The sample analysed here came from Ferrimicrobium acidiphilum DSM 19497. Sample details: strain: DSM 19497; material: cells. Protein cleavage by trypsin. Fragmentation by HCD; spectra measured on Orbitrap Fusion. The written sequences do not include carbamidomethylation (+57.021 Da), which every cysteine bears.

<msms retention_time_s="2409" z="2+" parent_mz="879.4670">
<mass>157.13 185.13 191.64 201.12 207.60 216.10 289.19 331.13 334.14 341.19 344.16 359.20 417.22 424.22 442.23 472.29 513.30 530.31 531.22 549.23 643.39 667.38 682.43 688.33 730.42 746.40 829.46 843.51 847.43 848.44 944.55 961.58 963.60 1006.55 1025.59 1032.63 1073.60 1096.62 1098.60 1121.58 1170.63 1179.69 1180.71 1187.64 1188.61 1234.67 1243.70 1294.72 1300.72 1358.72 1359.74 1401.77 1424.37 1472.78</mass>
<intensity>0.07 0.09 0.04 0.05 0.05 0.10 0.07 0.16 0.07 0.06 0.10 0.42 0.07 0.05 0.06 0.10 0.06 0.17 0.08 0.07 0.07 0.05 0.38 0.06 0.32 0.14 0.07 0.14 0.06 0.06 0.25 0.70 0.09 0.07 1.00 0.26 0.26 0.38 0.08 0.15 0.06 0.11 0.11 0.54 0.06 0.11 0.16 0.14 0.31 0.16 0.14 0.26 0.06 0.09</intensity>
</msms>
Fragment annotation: 359.20 y3, 472.29 y4, 682.43 y6, 829.46 y7, 1025.59 y9, 513.30 y9^2+, 1096.62 y10, 1243.70 y11, 1358.72 y12, 185.13 b2, 961.58 y9-64, 1032.63 y10-64, 1179.69 y11-64, 1294.72 y12-64, 157.13 a2, 331.13 internal-SQD, 334.14 internal-DFA, 344.16 internal-PVM[+15.9949], 667.38 internal-PVM[+15.9949]PLL
Sequence: ALSQDFAPVM[+15.9949]PLLPSR
Probability: 0.99
Mods: oxidation on M10
Elemental formula: C79H128N20O23S
Theoretical neutral mass: 1756.9182 Da
Precursor mass error: +0.7 ppm
Organism: Ferrimicrobium acidiphilum
Order not fixed by the main ion series: A1-L2, S3-Q4, P8-V9, P11-L12, P14-R16